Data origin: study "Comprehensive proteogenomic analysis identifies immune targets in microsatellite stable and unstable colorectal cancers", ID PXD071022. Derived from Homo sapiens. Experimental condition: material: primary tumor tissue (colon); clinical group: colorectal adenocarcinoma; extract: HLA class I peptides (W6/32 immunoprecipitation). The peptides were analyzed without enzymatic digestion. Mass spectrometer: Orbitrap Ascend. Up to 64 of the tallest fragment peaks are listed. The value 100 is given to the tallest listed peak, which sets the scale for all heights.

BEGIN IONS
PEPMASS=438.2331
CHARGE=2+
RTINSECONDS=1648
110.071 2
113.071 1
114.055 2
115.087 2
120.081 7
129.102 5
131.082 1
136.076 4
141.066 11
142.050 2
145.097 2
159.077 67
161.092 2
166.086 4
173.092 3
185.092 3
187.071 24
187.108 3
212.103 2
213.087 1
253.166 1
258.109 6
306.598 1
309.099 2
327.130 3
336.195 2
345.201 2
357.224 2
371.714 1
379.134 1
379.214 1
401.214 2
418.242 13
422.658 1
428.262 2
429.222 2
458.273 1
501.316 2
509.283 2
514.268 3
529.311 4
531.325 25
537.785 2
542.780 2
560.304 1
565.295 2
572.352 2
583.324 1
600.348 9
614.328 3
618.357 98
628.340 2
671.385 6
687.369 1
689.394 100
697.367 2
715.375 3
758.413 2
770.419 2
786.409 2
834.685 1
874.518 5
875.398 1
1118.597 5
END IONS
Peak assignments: y2 = 161.092 | y4 = 418.242 | y5 = 531.325 | y6 = 618.357 | y7 = 689.394 | y7 2+ = 345.201 | b2 = 187.071 | b3 = 258.109 | b6 = 614.328 | b7 = 715.375 | b8 = 786.409 | y4-NH3 = 401.214 | y6-H2O = 600.348 | y7-H2O = 671.385 | y7-H2O 2+ = 336.195 | y8-H2O 2+ = 371.714 | b4-H2O = 327.130 | b7-H2O = 697.367 | a2 = 159.077 | a8 = 758.413 | internal-TA-CO = 145.097 | internal-TA = 173.092 | internal-SLR = 357.224 | internal-ASLR = 428.262 | internal-SLRT = 458.273
Interpretation: DAASLRTAA
How sure: 99%
Modifications: none | Chemical formula: C35H62N12O14 | Monoisotopic mass: 874.4508 Da | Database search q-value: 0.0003 | Protein: Gem-associated protein 5 (GEMIN5, Q8TEQ6) | Residues: 1064-1072 | Protein's organism: Homo sapiens | Measured neutral mass: 874.452 Da | Order taken from the database: D1-A2